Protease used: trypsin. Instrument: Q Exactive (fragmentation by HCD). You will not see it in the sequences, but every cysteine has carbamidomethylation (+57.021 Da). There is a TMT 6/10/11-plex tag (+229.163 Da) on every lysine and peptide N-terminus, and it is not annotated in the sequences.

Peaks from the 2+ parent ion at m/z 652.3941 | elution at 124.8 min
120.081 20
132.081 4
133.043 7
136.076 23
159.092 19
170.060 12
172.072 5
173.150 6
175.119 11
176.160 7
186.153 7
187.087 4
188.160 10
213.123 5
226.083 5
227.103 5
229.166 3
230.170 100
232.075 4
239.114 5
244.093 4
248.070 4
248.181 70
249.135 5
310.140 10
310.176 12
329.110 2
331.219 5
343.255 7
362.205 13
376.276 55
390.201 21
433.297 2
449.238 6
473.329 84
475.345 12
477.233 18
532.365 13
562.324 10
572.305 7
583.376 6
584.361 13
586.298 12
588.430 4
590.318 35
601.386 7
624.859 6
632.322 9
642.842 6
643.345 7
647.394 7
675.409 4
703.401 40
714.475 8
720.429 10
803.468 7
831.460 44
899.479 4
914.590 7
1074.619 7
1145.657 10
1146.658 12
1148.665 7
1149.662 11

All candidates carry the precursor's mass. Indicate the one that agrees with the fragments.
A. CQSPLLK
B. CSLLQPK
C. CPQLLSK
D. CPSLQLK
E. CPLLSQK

Candidate B: CSLLQPK. Matched fragment ions of the b and y series: 3 for A, 10 for B, 3 for C, 3 for D and 3 for E.

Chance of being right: 0.99
Marked peaks:
- 376.28: y1 +K
- 473.33: y2 +P
- 601.39: y3 +Q
- 714.48: y4 +L
- 914.59: y6 +SL
- 390.20: b1 +C
- 477.23: b2 +S
- 590.32: b3 +L
- 703.40: b4 +L
- 831.46: b5 +Q
- 583.38: y3-H2O
- 584.36: y3-NH3
- 572.31: b3-H2O
- 362.21: a1
- 449.24: a2
- 562.32: a3
- 675.41: a4
- 803.47: a5
- 133.04: immonium C(cam)
- 230.17: cleaved tag